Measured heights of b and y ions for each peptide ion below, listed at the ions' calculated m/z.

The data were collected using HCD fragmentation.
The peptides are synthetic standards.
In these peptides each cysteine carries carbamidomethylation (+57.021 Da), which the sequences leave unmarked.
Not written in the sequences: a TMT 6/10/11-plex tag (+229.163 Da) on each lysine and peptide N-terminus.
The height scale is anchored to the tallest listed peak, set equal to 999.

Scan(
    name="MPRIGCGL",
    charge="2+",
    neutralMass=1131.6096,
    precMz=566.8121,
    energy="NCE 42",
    ms2=[(132.102, 200, "y1"), (189.123, 210, "y2"), (349.154, 180, "y3"), (361.211, 999, "b1"), (392.739, 40, "b5++"), (406.175, 60, "y4"), (472.754, 50, "b6++"), (519.260, 80, "y5"), (675.361, 40, "y6"), (772.413, 609, "y7"), (784.470, 20, "b5")]
)

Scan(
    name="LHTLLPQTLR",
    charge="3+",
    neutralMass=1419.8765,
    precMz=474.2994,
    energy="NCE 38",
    ms2=[(175.119, 150, "y1"), (240.660, 270, "b2++"), (288.203, 30, "y2"), (291.184, 480, "b3++"), (307.685, 210, "y5++"), (343.254, 200, "b1"), (347.726, 60, "b4++"), (389.251, 110, "y3"), (480.313, 330, "b2"), (517.309, 160, "y4"), (581.361, 290, "b3"), (614.362, 999, "y5"), (694.445, 110, "b4"), (727.446, 160, "y6"), (807.529, 30, "b5"), (840.530, 50, "y7")]
)

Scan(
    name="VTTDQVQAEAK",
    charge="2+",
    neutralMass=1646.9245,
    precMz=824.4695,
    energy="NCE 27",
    ms2=[(329.239, 749, "b1"), (376.276, 430, "y1"), (430.286, 240, "b2"), (447.313, 669, "y2"), (531.334, 110, "b3"), (576.355, 240, "y3"), (646.361, 999, "b4"), (774.419, 260, "b5"), (775.451, 509, "y5"), (873.488, 370, "b6"), (874.520, 330, "y6"), (1001.547, 170, "b7"), (1002.578, 639, "y7"), (1072.584, 130, "b8"), (1117.605, 110, "y8"), (1201.626, 260, "b9"), (1218.653, 110, "y9"), (1272.663, 90, "b10"), (1319.700, 290, "y10")]
)

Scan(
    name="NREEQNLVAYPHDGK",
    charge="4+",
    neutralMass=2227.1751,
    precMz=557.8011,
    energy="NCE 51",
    ms2=[(250.661, 20, "b2++"), (315.182, 20, "b3++"), (343.195, 80, "y4++"), (344.213, 40, "b1"), (376.276, 80, "y1"), (379.703, 110, "b4++"), (433.297, 360, "y2"), (443.733, 170, "b5++"), (500.754, 999, "b6++"), (548.324, 290, "y3"), (557.296, 350, "b7++"), (558.306, 70, "y8++"), (606.830, 130, "b8++"), (629.357, 10, "b3"), (642.349, 30, "b9++"), (685.383, 60, "y4"), (758.399, 40, "b4"), (782.436, 30, "y5"), (886.458, 40, "b5"), (1000.501, 160, "b6"), (1113.585, 40, "b7"), (1212.653, 20, "b8")]
)

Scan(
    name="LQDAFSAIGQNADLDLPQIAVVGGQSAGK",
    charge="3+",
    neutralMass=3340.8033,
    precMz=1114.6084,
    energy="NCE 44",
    ms2=[(343.254, 310, "b1"), (376.276, 330, "y1"), (433.297, 420, "y2"), (471.313, 220, "b2"), (504.334, 260, "y3"), (586.340, 999, "b3"), (591.366, 320, "y4"), (657.377, 579, "b4"), (719.425, 70, "y5"), (776.446, 370, "y6"), (777.464, 150, "y14++"), (804.445, 509, "b5"), (833.468, 579, "y7"), (891.477, 589, "b6"), (932.536, 350, "y8"), (962.514, 709, "b7"), (1031.605, 130, "y9"), (1075.599, 350, "b8"), (1102.642, 140, "y10"), (1132.620, 140, "b9"), (1215.726, 50, "y11"), (1260.679, 50, "b10"), (1374.721, 20, "b11"), (1440.837, 40, "y13"), (1788.897, 30, "b15")]
)

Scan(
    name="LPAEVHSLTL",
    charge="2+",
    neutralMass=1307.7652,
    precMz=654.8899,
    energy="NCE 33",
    ms2=[(233.150, 80, "y2"), (343.254, 180, "b1"), (438.761, 619, "b6++"), (482.277, 999, "b7++"), (511.344, 20, "b3"), (538.819, 190, "b8++"), (570.325, 70, "y5"), (589.343, 220, "b9++"), (640.387, 280, "b4"), (669.393, 20, "y6"), (739.455, 480, "b5"), (876.514, 70, "b6"), (963.546, 20, "b7"), (966.525, 30, "y9")]
)

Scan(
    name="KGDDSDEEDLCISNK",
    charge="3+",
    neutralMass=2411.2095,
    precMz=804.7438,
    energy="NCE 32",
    ms2=[(294.218, 10, "b1++"), (376.276, 110, "y1"), (380.242, 160, "b3++"), (425.736, 20, "y5++"), (437.755, 290, "b4++"), (481.271, 20, "b5++"), (490.319, 130, "y2"), (538.785, 340, "b6++"), (539.792, 10, "y7++"), (577.351, 569, "y3"), (587.428, 10, "b1"), (603.306, 120, "b7++"), (667.827, 150, "b8++"), (690.435, 260, "y4"), (725.341, 999, "b9++"), (726.348, 70, "y10++"), (759.477, 20, "b3"), (781.883, 320, "b10++"), (850.465, 250, "y5"), (861.898, 320, "b11++"), (874.503, 30, "b4"), (918.440, 80, "b12++"), (961.956, 30, "b13++"), (963.549, 110, "y6"), (1018.978, 20, "b14++"), (1076.562, 30, "b6"), (1078.576, 60, "y7"), (1205.605, 20, "b7"), (1207.619, 20, "y8"), (1334.648, 20, "b8"), (1336.662, 30, "y9"), (1449.675, 60, "b9"), (1451.689, 10, "y10"), (1538.721, 30, "y11"), (1562.759, 20, "b10"), (1653.748, 10, "y12")]
)

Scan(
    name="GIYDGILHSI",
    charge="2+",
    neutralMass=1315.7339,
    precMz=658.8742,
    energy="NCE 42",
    ms2=[(110.071, 999, "immonium H"), (132.102, 10, "y1"), (219.134, 30, "y2"), (287.192, 80, "b1"), (356.193, 100, "y3"), (400.276, 170, "b2"), (563.339, 80, "b3"), (678.366, 320, "b4"), (735.387, 649, "b5"), (848.472, 380, "b6"), (961.556, 110, "b7")]
)

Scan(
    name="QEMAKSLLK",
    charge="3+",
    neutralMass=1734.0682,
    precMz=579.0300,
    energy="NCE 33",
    ms2=[(358.229, 609, "b1"), (376.276, 909, "y1"), (487.271, 609, "b2"), (489.360, 579, "y2"), (523.807, 579, "b5++"), (523.871, 210, "y5++"), (559.389, 430, "y6++"), (567.323, 569, "b6++"), (602.444, 280, "y3"), (618.312, 220, "b3"), (623.865, 809, "b7++"), (624.909, 739, "y7++"), (680.407, 569, "b8++"), (689.431, 999, "y8++")]
)

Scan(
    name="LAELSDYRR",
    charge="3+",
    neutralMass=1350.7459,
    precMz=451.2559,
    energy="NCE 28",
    ms2=[(175.119, 60, "y1"), (247.645, 999, "y3++"), (305.159, 20, "y4++"), (343.254, 20, "b1"), (348.675, 20, "y5++"), (405.217, 210, "y6++"), (414.291, 40, "b2"), (494.283, 10, "y3"), (505.257, 30, "y8++"), (543.334, 210, "b3"), (589.324, 50, "b8++"), (656.418, 40, "b4"), (696.342, 10, "y5"), (743.450, 10, "b5"), (858.477, 250, "b6")]
)

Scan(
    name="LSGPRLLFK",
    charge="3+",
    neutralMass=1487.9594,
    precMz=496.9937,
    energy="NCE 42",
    ms2=[(262.176, 20, "y2++"), (343.254, 400, "b1"), (370.734, 460, "b5++"), (376.276, 769, "y1"), (427.276, 50, "b6++"), (430.286, 360, "b2"), (483.819, 70, "b7++"), (487.308, 739, "b3"), (501.837, 40, "y6++"), (523.344, 999, "y2"), (530.347, 50, "y7++"), (557.353, 60, "b8++"), (573.863, 180, "y8++"), (584.361, 30, "b4"), (636.428, 410, "y3"), (749.512, 200, "y4"), (1113.698, 10, "b8"), (1146.720, 10, "y8")]
)